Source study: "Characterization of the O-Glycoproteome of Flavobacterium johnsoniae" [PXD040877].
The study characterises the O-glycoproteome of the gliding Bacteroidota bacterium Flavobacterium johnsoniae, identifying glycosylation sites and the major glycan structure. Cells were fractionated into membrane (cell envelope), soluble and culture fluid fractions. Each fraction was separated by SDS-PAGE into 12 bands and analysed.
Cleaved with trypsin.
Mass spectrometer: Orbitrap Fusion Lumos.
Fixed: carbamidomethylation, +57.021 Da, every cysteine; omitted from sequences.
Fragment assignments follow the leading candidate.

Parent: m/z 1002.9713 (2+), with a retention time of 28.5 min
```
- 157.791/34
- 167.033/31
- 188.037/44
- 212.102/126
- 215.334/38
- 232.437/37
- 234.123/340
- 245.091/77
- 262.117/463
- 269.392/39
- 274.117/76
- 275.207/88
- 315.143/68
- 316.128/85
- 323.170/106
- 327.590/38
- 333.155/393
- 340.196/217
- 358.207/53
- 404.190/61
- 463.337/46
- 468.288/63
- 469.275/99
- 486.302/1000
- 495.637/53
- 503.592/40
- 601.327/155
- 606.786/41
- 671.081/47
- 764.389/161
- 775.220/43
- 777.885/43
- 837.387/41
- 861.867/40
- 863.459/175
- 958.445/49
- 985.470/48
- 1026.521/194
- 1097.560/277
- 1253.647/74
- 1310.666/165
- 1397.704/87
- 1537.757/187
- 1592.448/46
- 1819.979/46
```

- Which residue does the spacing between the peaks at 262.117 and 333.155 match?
  The interval measures 71.038 and matches alanine (A), residue mass 71.037.

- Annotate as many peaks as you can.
  275.207 is y_2, 486.302 is y_4, 601.327 is y_5, 764.389 is y_6, 863.459 is y_7, 1026.521 is y_8, 1097.560 is y_9, 1253.647 is y_11, 1310.666 is y_12, 1397.704 is y_13, 262.117 is b_2, 333.155 is b_3, 404.190 is b_4, 468.288 is y_4-H2O, 469.275 is y_4-NH3, 1537.757 is y_15-CH4SO, 245.091 is b_2-NH3, 315.143 is b_3-H2O, 316.128 is b_3-NH3, 234.123 is a_2, 212.102 is internal PN, 340.196 is internal PNK

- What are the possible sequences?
  NFAAGM[+15.9949]SGGVAYVYDPNKK
Probability correct: 99%

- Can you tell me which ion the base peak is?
  m/z 486.302, ion y_4, the last 4 residues (PNKK), charge 1+.

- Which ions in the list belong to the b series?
  b2, b3 and b4.

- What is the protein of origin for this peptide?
  Glutamate synthase [NADPH] large chain (Fjoh_2161, A5FHX7), residues 1420 to 1438.